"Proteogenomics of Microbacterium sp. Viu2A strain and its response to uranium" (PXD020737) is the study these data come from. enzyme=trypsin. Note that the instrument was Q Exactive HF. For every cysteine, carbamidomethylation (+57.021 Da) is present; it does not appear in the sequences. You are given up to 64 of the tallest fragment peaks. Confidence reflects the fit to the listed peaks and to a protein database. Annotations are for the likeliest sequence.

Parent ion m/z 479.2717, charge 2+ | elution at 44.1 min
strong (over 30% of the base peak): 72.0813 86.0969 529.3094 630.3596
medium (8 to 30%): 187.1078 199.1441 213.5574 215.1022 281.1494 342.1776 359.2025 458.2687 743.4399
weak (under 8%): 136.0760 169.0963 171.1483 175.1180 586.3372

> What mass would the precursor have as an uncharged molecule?
It comes to 956.529 Da, via (m/z − 1.00728) × 2.

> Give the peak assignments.
y1 +R (175.1180) | y3 +PS (359.2025) | y4 +V (458.2687) | y5 +A (529.3094) | y6 +T (630.3596) | y7 +I (743.4399) | b2 +VD (215.1022) | y3-17 (342.1776) | a2 (187.1078) | imm V (72.0813) | imm L/I (86.0969)

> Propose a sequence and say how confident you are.
VDITAVPSR, probability 99%